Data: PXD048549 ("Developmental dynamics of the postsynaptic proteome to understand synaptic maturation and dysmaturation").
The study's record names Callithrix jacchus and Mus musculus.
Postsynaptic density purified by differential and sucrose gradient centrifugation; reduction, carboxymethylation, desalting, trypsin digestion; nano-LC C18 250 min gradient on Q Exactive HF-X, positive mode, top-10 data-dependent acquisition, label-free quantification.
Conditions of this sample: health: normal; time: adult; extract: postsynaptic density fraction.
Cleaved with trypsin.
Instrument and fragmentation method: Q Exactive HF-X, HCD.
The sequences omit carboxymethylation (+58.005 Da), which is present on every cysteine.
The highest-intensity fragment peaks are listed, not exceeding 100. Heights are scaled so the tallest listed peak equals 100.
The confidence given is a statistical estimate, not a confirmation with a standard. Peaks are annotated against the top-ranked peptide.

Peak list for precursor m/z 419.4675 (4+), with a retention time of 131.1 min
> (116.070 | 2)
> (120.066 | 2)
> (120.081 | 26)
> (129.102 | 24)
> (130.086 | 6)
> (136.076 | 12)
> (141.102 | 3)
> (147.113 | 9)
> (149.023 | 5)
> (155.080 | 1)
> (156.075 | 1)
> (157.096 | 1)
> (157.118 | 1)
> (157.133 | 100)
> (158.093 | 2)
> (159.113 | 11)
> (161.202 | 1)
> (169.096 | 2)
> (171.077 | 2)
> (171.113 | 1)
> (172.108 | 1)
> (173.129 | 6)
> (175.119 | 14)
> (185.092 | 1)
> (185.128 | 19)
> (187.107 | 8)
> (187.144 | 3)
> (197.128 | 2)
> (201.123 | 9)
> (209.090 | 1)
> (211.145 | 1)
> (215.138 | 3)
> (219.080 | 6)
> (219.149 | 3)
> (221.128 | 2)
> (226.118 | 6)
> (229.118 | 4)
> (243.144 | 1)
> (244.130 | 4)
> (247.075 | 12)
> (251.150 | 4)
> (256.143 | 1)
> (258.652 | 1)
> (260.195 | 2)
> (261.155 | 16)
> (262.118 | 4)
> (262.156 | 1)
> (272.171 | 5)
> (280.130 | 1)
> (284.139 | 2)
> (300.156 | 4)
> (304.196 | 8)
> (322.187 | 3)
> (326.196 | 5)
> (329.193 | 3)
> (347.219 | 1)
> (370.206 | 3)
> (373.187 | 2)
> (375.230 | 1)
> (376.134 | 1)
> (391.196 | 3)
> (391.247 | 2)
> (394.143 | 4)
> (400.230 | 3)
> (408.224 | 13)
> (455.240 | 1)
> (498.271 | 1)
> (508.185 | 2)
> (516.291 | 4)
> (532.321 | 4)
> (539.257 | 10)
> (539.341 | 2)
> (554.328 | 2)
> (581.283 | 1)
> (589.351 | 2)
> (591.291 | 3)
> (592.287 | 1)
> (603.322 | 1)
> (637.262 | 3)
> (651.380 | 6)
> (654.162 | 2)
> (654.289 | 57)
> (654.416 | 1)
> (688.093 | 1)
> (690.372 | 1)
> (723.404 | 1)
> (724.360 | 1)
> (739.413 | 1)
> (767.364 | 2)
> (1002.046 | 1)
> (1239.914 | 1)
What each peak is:
120.081  immonium F
175.119  y1
136.076  immonium Y
516.291  y4
322.187  y2
329.193  b5++
158.093  y1-NH3
455.240  b7++
603.322  y5
258.652  y4++
Leading candidate: KFQRPHDYSPPFR [strong]
Calculated monoisotopic mass: 1673.8427 Da; Intensity explained: 13%; Backbone bonds with an ion: 6 of 12; Measured neutral mass: 1673.841 Da; Residues whose order the peaks leave open: K1-P5, H6-D7